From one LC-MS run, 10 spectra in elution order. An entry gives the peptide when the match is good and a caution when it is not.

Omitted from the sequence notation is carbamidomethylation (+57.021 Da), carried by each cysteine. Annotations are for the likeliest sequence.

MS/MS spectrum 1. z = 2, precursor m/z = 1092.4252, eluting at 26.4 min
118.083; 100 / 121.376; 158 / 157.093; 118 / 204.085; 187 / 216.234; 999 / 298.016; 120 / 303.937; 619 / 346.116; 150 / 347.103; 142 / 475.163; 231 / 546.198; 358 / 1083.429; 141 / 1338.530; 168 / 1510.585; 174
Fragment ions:
b5	546.198
b4	475.163
y13	1510.585
y11	1338.530
int(GCQ)	346.116
b3	347.103
Match: [+42.0106]-SGCQAQGDCCSRPCGAQDK, 90%
Mods: acetylation on the N-terminus
Calculated mass: 2182.8249 Da
Mass error: +5.0 ppm
Protein match: Methylthioribulose-1-phosphate dehydratase (Apip, Q9WVQ5)
Observed mass: 2182.836 Da

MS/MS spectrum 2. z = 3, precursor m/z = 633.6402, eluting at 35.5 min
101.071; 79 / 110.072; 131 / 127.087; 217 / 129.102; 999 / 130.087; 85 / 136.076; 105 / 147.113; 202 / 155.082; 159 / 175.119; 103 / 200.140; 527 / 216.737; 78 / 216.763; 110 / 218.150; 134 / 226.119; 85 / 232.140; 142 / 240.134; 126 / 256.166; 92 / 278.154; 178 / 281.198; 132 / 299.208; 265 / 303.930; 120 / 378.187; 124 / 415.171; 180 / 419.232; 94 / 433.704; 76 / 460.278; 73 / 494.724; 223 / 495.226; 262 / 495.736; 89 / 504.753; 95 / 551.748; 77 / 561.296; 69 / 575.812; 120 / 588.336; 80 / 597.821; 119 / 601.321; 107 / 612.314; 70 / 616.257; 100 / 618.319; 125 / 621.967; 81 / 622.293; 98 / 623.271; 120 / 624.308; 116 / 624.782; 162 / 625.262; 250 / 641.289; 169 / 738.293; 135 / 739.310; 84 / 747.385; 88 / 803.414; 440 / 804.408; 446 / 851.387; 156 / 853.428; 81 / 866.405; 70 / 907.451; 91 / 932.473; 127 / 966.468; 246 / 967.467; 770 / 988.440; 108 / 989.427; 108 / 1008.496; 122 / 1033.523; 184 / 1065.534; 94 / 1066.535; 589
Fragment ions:
y1-H2O	129.102
y2-H2O	200.140
a2	127.087
y1	147.113
y9	1033.523
b6	641.289
b2	155.082
y2	218.150
y8	932.473
b6-H2O	623.271
y1-NH3	130.087
y5	588.336
imm. Q	101.071
b8^2	433.704
y4	460.278
b8	866.405
Match: GPENKDPQTESQQLEAK, 99%
Mods: none
Calculated mass: 1897.9017 Da
Mass error: -1.6 ppm
Protein match: BAG family molecular chaperone regulator 3 (Bag3, Q9JLV1)
Observed mass: 1897.899 Da

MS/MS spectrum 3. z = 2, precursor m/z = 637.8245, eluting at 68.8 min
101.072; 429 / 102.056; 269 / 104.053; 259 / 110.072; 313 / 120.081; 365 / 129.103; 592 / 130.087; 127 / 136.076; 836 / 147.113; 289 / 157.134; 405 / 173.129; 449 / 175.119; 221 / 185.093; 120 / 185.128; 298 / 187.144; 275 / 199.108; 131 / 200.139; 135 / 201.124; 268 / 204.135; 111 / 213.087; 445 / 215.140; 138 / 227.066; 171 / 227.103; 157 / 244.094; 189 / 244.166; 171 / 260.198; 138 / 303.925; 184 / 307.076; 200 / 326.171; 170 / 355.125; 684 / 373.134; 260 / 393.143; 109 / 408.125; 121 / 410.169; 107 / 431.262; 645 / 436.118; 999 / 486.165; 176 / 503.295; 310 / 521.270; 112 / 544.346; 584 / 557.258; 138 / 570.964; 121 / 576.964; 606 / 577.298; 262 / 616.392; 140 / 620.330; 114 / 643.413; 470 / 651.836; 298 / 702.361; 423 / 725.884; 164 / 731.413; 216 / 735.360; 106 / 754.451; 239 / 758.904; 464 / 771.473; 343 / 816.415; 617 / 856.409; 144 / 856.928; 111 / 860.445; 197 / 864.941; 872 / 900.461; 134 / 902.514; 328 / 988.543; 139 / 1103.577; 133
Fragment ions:
b3-H2O	355.125
y4	431.262
y1-H2O	129.103
y5	544.346
y6	643.413
imm. Q	101.072
y7	771.473
y8	902.514
y1	147.113
a1	102.056
b3	373.134
imm. M	104.053
y7-NH3	754.451
b4-H2O	486.165
b2-H2O	227.066
y2	260.198
y1-NH3	130.087
Match: EDQMQVIGNLK, 99%
Mods: none
Calculated mass: 1273.6336 Da
Mass error: +0.6 ppm
Protein match: Talin-2 (Tln2, Q71LX4)
Observed mass: 1273.634 Da
Another precursor seems to contribute: IAPDLTAQDKEDIASVAR/3 at m/z 638.34, with y1 175.119, b2 185.128, y5 503.295, y8 860.445, y9 988.543, y10 1103.577

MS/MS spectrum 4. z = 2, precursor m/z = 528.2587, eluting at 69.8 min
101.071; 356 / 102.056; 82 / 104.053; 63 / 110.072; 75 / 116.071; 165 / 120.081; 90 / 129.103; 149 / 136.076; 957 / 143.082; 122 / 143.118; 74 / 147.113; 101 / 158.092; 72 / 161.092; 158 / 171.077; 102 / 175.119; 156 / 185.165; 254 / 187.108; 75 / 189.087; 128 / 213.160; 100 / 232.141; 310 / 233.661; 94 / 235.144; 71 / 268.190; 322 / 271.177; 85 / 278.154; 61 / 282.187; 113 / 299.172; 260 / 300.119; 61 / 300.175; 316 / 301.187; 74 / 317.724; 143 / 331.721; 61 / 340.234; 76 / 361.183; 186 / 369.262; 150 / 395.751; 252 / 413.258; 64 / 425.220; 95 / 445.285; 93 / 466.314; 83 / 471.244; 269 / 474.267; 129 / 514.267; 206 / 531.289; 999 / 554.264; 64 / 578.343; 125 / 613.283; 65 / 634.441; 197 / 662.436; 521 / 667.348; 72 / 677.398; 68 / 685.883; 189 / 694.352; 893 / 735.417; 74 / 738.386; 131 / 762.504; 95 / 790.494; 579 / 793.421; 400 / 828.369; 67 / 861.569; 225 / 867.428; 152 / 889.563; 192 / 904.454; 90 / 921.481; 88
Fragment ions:
y6-NH3^2	361.183
a2	161.092
y7	867.428
y1-H2O	129.103
y6	738.386
b2	189.087
b2-H2O	171.077
y1	147.113
y3	425.220
imm. F	120.081
imm. E	102.056
y5	667.348
b6-H2O	613.283
y4	554.264
imm. M	104.053
b3-H2O	300.119
y2	278.154
Match: STEALEFMK, 90%
Mods: none
Calculated mass: 1054.5005 Da
Mass error: +2.2 ppm
Protein match: BSD domain-containing protein 1 (Bsdc1, Q80Y55)
Observed mass: 1054.503 Da

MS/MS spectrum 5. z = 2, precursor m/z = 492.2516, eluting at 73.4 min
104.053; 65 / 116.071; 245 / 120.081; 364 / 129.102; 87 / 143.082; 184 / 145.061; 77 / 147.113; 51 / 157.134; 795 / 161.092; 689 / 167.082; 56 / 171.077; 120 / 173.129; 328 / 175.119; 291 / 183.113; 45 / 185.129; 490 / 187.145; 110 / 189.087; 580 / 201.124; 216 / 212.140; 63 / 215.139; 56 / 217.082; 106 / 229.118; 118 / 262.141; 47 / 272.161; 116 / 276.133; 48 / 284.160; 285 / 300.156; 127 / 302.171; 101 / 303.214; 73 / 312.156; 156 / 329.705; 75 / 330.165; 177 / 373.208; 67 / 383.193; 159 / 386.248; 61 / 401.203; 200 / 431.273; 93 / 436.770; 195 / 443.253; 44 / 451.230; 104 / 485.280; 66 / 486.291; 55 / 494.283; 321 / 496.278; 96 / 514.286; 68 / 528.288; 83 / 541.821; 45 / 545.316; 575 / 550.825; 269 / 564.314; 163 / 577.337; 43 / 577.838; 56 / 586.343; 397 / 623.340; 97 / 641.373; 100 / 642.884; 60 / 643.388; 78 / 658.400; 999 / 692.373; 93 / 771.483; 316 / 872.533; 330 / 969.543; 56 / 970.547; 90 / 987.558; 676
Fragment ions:
imm. F	120.081
y1	175.119
y4	564.314
y3	451.230
y5	692.373
b2	145.061
Match: GSFQIFER, 90%
Mods: none
Calculated mass: 982.4872 Da
Mass error: +1.4 ppm
Protein match: Cytochrome P450 2C55 (Cyp2c55, Q9D816)
Observed mass: 982.489 Da
Another precursor seems to contribute: TSIAIDTIINQKR/3 at m/z 491.62, with b2 189.087, b3 302.171, y2 303.214, b4 373.208, y3 431.273, b5 486.291, y4 545.316, y5 658.400, y6 771.483, y7 872.533, y8 987.558

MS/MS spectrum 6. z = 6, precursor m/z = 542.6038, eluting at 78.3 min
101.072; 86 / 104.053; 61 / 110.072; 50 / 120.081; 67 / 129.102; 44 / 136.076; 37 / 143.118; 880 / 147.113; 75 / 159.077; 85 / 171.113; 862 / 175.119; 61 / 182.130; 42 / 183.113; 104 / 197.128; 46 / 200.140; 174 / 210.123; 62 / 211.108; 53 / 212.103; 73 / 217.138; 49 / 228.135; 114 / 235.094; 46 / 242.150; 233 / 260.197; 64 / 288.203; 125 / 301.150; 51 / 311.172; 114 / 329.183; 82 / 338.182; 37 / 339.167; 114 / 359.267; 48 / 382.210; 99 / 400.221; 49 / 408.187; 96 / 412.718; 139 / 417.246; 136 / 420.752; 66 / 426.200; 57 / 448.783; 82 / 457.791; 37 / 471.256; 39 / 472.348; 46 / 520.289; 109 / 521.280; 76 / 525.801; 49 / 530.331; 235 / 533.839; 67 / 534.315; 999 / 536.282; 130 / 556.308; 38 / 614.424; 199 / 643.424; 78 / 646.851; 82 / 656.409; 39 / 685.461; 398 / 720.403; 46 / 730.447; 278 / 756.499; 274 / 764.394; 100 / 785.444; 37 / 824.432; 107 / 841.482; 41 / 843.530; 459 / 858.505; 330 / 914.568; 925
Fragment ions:
y7^2	417.246
y4	520.289
imm. F	120.081
y1	175.119
imm. H	110.072
y6	720.403
Match: SCRPNDEACVRDPVHTVSHTVISLPTFR, 60%; or anything else, 40%
Observed mass: 3249.579 Da
Another precursor seems to contribute: AVASAAAALVLK/2 at m/z 542.84, with y1 147.113, b2 171.113, b3 242.150, y2 260.197, b4 329.183, y3 359.267, b5 400.221, b6 471.256, y4 472.348, y6 614.424, y7 685.461, y8 756.499, y9 843.530, y10 914.568

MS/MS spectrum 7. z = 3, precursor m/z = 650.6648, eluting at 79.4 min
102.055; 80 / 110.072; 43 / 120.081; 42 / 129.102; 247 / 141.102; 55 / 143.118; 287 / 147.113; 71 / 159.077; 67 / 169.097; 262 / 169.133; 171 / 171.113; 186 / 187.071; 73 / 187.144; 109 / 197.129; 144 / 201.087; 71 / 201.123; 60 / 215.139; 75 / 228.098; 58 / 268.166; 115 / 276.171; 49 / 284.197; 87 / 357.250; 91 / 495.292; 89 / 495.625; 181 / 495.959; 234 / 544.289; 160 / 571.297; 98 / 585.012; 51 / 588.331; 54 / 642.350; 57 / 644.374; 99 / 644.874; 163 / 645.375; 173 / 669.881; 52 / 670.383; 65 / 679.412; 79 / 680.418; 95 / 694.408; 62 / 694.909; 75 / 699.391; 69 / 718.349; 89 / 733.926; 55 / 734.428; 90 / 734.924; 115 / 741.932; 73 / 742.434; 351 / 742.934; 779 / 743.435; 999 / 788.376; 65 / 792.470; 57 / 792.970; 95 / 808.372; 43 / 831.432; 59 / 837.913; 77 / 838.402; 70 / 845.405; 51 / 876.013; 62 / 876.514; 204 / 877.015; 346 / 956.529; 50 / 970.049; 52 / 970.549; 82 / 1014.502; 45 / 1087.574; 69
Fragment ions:
y14^2	837.913
y13^2	788.376
b2	276.171
imm. H	110.072
y6	808.372
imm. F	120.081
Match: FKVFANGQHLFDFSHR, 60%; or anything else, 40%
Observed mass: 1948.973 Da

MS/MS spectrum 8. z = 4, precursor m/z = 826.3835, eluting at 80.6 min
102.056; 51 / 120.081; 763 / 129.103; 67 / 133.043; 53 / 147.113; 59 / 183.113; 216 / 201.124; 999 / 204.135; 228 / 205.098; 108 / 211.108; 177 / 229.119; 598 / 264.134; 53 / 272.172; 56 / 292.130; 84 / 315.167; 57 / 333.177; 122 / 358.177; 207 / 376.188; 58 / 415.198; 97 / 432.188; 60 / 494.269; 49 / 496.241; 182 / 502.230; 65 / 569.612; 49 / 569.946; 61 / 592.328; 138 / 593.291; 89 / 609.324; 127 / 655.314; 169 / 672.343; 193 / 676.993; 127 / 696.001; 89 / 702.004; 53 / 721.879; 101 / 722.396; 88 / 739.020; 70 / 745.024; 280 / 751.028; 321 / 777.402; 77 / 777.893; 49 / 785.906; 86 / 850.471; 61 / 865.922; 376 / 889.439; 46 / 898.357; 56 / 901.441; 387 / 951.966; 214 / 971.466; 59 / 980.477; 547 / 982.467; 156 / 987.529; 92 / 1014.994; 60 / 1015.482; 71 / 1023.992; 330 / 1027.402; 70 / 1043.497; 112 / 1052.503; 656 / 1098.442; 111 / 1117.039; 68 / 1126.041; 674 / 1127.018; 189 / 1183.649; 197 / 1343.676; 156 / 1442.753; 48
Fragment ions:
imm. F	120.081
b18^3	655.314
b18^2	982.467
y9	1098.442
b16^3	593.291
y8	1027.402
y1-H2O	129.103
b15^3 13C	569.946
y1	147.113
y7	898.357
imm. C(cam)	133.043
imm. E	102.056
b15^3	569.612
b16^2	889.439
Match: HIDIHPENTHILDGNAADLQAECDAFEEK, 90%
Mods: only the fixed ones
Calculated mass: 3301.4946 Da
Mass error: +3.1 ppm
Protein match: Glucosamine-6-phosphate deaminase 1 (Gnpda1, O88958)
Observed mass: 3301.505 Da

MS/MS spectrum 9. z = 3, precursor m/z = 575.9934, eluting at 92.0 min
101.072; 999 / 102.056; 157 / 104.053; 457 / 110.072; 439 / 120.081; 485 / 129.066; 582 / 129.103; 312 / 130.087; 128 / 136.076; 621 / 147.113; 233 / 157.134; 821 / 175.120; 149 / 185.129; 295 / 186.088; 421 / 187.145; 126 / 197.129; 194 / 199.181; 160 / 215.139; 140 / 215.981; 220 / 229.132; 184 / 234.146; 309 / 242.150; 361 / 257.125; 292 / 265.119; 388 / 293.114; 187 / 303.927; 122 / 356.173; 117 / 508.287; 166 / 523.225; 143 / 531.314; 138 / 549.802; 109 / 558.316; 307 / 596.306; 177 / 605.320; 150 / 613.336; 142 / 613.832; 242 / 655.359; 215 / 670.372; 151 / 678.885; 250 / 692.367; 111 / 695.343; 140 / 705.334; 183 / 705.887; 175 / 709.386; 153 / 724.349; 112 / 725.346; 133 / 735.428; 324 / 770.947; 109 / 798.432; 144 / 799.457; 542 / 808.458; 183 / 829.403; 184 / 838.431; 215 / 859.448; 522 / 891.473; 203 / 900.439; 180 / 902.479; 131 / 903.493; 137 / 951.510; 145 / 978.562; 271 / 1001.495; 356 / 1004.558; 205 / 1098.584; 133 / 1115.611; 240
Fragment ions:
a2	101.072
int(AL-CO)	157.134
b2	129.066
y15^2	799.457
imm. F	120.081
imm. H	110.072
b3	186.088
int(LQ)	242.150
y13^2	735.428
y1-H2O	129.103
y2	234.146
y10^2	558.316
int(AL)	185.129
b4	257.125
y9	978.562
y12^2	678.885
y11-NH3^2	613.832
y10	1115.611
y1	147.113
int(TL-H2O)	197.129
a4	229.132
y7	808.458
y6	709.386
y12-NH3^2	670.372
y11-H2O^2	613.336
int(TL)	215.139
y1-NH3	130.087
int(TL-CO)	187.145
y6-NH3	692.367
y10-NH3^2	549.802
y14^2	770.947
Match: GAGALLQHGLVNFTLSK, 99%
Mods: none
Calculated mass: 1724.9574 Da
Mass error: +0.6 ppm
Protein match: Serine--tRNA ligase, mitochondrial (Sars2, Q9JJL8)
Observed mass: 1724.958 Da

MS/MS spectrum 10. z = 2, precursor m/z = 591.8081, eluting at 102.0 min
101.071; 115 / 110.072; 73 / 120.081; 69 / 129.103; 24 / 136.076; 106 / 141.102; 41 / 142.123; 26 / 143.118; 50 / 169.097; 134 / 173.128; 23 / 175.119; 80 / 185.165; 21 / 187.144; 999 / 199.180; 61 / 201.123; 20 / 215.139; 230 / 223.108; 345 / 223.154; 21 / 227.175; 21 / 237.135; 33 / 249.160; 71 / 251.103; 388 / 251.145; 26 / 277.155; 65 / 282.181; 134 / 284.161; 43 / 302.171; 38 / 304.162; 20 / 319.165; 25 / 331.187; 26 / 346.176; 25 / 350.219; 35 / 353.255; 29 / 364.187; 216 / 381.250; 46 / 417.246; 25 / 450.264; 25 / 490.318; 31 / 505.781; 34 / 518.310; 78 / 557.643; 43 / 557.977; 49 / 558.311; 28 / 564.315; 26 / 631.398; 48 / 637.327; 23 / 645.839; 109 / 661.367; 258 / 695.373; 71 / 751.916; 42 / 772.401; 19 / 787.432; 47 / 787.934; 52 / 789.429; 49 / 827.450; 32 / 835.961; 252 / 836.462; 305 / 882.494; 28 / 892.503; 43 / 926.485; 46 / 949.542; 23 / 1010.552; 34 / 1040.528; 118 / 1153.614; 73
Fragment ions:
b3	364.187
imm. Y	136.076
y1	175.119
b3-H2O	346.176
a2	173.128
b2	201.123
Match: TVYLKSSDNR, 45%; or anything else, 55%
Observed mass: 1181.602 Da
Another precursor seems to contribute: TLSYLLPAIVHINHQPFLER/4 at m/z 591.08, with b2 215.139, b3 302.171, y2 304.162, y3 417.246, y4 564.315, y5 661.367, y6 789.429, y7 926.485, y8 1040.528, y9 1153.614

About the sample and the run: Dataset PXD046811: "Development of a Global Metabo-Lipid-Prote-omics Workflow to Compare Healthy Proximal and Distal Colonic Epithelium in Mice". Organism: Mus musculus. Experimental condition: genotype: wild type; health: healthy. Protein digestion was performed with trypsin. Acquired on Q Exactive HF-X with HCD.